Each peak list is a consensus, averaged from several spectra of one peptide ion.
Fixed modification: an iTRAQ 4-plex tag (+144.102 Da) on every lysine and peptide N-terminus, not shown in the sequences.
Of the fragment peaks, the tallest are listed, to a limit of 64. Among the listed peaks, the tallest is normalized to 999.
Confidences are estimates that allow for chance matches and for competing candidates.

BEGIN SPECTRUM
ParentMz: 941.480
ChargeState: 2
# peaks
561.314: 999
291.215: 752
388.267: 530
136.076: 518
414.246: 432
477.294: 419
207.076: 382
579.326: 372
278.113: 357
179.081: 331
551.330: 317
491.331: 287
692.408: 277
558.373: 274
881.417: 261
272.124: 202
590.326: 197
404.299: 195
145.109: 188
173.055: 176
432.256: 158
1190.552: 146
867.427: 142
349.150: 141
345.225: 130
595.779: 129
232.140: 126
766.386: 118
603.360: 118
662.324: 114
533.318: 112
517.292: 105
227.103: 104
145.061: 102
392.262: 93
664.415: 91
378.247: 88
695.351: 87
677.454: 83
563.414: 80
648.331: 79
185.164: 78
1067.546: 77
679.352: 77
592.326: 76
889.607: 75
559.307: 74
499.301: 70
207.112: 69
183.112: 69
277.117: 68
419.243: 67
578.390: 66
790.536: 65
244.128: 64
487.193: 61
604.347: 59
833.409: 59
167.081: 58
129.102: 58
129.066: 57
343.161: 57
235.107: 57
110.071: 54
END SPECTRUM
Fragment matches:
419.243  y(3)
695.351  y(5)
881.417  y(7)
1190.552  y(10)
595.779  y(10)++
232.140  b(1)
345.225  b(2)
432.256  b(3)
579.326  b(4)
692.408  b(5)
414.246  b(3)-H2O
561.314  b(4)-H2O
551.330  a(4)
664.415  a(5)
145.109  intact tag
Likeliest peptide: SISFIPPDGEFELMR
Chance of being right: 99%
PTMs: only the fixed ones
Elemental formula: C83[13C]3H132N19[15N]O25S
Matched intensity: 33%
Bond coverage: 8 of 14

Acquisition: Taxonomy: Plasmodium falciparum. The peptide ions were fragmented by HCD.